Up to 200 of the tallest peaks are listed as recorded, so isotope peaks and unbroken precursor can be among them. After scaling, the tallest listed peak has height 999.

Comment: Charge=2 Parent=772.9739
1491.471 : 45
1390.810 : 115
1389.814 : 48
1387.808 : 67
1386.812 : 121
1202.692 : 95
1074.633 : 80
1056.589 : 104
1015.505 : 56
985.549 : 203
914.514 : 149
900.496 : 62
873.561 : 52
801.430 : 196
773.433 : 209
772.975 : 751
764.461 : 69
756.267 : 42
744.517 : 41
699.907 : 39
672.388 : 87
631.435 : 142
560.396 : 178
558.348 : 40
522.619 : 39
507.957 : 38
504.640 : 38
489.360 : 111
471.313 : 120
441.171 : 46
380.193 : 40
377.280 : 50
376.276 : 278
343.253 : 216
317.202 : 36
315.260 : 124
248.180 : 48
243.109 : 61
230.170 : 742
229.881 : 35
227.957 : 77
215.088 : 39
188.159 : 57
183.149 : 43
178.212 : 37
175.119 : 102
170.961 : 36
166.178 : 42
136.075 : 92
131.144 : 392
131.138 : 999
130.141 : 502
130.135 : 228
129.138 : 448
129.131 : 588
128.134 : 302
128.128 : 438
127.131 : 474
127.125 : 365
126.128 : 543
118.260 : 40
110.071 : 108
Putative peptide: (tmt)-IQSNELAAIK(tmt)
ID confidence: high
Precursor mass error: -0.4 ppm; Matched intensity: 85%; Bonds covered: 9 of 9; From protein: non-specific serine/threonine protein kinase (hppy, A1ZBH7); Protein positions: 46-55; Order not fixed by the main ion series: none
What each peak is: 131.138 [reporter] | 772.975 [p++] | 230.170 [tag ion] | 129.131 [reporter] | 126.128 [reporter] | 130.141 [reporter] | 127.131 [reporter] | 129.138 [reporter] | 128.128 [reporter] | 131.144 [reporter] | 127.125 [reporter] | 128.134 [reporter] | 376.276 [y1+] | 130.135 [reporter] | 343.253 [b1+] | 773.433 [a5+] | 985.549 [b7+] | 801.430 [b5+] | 560.396 [y3+] | 914.514 [b6+] | 631.435 [y4+] | 315.260 [a1+] | 471.313 [b2+] | 489.360 [y2+] | 1056.589 [b8+] | 1202.692 [y9+] | 672.388 [b4+] | 1074.633 [y8+] | 764.461 [p-NH3++] | 873.561 [y6+] | 377.280 [y1+ iso1] | 744.517 [y5+] | 558.348 [b3+]

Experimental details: Taxon: Drosophila melanogaster. 18-24 h embryos lysed in NP40 buffer; anti-HA magnetic bead IP; methanol/chloroform precipitation, trypsin digestion, TMT10plex labelling, pooled; MudPIT (C18/SCX) nanoLC-MS/MS with data-dependent HCD on Orbitrap. Enzymatic digestion was performed using trypsin. The peptide ions were fragmented by HCD; the mass spectrometer was Orbitrap Fusion.